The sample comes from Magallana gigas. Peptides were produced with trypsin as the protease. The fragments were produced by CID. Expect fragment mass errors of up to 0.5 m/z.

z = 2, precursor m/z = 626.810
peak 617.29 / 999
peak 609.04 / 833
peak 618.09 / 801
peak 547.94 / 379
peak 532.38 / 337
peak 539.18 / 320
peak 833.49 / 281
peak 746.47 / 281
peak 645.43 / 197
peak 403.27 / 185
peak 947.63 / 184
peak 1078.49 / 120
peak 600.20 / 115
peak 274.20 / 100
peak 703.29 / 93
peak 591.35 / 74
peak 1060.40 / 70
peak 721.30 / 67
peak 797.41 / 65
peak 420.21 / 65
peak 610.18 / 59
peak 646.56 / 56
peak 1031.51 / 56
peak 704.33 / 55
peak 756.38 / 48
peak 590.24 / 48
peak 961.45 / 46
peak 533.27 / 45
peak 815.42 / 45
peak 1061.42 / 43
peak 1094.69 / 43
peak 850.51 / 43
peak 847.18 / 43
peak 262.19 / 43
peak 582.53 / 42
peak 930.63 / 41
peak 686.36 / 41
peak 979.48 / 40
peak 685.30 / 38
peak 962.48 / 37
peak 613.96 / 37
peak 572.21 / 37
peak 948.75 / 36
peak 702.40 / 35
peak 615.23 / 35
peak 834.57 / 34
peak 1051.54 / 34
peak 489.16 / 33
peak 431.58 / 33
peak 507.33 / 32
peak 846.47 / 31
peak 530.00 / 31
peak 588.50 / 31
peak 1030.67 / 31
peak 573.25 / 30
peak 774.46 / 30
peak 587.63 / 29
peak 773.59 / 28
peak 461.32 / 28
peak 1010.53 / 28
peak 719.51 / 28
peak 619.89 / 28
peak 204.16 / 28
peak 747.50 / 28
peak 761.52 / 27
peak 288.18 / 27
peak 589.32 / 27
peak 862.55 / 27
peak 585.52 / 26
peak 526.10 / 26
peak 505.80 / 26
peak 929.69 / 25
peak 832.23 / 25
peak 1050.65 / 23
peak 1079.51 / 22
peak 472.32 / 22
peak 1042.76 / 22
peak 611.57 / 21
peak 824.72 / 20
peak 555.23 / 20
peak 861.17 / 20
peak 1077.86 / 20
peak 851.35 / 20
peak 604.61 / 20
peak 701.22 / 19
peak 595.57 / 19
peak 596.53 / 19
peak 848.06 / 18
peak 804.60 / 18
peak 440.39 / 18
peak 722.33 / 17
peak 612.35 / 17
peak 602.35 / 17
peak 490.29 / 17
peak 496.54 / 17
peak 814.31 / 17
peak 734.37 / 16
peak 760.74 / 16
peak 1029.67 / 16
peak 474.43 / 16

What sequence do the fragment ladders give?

The precursor appears at m/z 626.810 with charge 2+; its neutral mass is 1251.605 Da.

y series (read from the C-terminus; start 19.018, water plus a proton):
y2 274.20: +255.18 = a gap consistent with R + V
y3 403.27: +129.07 = E
y4 532.38: +129.11 = E
y5 645.43: +113.05 = L/I
y6 746.47: +101.04 = T
y7 833.49: +87.02 = S
y8 947.63: +114.14 = N
y9 1094.69: +147.06 = F
Going from the last y ion to the whole peptide (MH+): 157.92 = a gap consistent with A + S, or G + T

b ladder, read from the N-terminal end, beginning with a proton (1.007):
b 420.21: +419.20 = an unread stretch
b 507.33: +87.12 = S
b 721.30: +213.97 = a gap consistent with D + V, or L/I + T
b 850.51: +129.21 = E
b 979.48: +128.97 = E
b 1078.49: +99.01 = V
Going from the last b ion to the whole peptide (MH+ minus water): 156.11 = R

The steps fix [157.92 Da]FNSTLEEVR, where a mass stands for residues that they leave open. Leu and Ile weigh the same, so both are written L.

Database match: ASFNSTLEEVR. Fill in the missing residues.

- AS: calculated 158.069, observed 157.92
Peptide mass: 1251.610 Da (calculated).

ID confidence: 0.99
Annotated peaks:
y2 274.20
b3-H2O 288.18
y3 403.27
b4 420.21
b5-H2O 489.16
b5 507.33
y4 532.38
y4+i 533.27
y9^2 547.94
b6-H2O 590.24
y5 645.43
y5+i 646.56
b7-H2O 703.29
b7 721.30
b7+i 722.33
y6 746.47
y6+i 747.50
y7-H2O 815.42
y7 833.49
y7+i 834.57
b8 850.51
b8+i 851.35
y8 947.63
y8+i 948.75
b9-H2O 961.45
b9 979.48
b10 1078.49
b10+i 1079.51
y9 1094.69